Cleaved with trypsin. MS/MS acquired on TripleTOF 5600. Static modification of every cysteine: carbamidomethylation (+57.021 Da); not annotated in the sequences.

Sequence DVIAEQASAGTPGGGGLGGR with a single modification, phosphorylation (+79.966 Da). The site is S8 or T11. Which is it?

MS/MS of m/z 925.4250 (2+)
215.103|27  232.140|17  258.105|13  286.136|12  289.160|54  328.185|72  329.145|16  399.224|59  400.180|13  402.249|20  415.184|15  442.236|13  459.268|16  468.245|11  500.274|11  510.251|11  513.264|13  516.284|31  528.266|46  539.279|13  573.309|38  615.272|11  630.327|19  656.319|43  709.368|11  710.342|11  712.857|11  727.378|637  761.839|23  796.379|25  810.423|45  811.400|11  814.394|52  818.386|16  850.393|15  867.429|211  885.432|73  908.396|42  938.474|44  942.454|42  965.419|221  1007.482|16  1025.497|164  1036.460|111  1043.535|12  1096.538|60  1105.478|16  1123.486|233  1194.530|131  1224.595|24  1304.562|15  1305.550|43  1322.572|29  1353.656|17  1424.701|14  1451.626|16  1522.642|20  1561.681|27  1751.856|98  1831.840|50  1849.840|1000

It sits on T11: DVIAEQASAGT[Phospho]PGGGGLGGR. It is T11, and not S8, that fits b9 at 885.432, y11 at 965.419 and y12 at 1036.460.

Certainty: almost certain, 99%
Assigned peaks: {"215.10": "b2", "232.14": "y2", "289.16": "y3", "328.19": "b3", "329.15": "int(AEQ)", "399.22": "b4", "400.18": "int(AEQA)", "402.25": "y4", "442.24": "y5-NH3", "459.27": "y5", "500.27": "a5", "510.25": "b5-H2O", "513.26": "y13-H3PO4^2", "516.28": "y6", "528.27": "b5", "573.31": "y7", "630.33": "y8", "656.32": "b6", "710.34": "b7-NH3", "712.86": "y17-H3PO4^2", "727.38": "y9", "761.84": "y17^2", "796.38": "b8-H2O", "810.42": "y10-H3PO4", "814.39": "b8", "818.39": "y18^2", "867.43": "b9-H2O", "885.43": "b9", "908.40": "y10", "938.47": "y12-H3PO4", "942.45": "b10", "965.42": "y11", "1025.50": "b11-H3PO4", "1036.46": "y12", "1096.54": "y14-H3PO4", "1105.48": "b11-H2O", "1123.49": "b11", "1194.53": "y14", "1224.60": "y15-H3PO4", "1304.56": "y15-H2O", "1305.55": "y15-NH3", "1322.57": "y15", "1353.66": "y16-H3PO4", "1424.70": "y17-H3PO4", "1451.63": "y16", "1522.64": "y17", "1561.68": "b17", "1849.84": "prec"}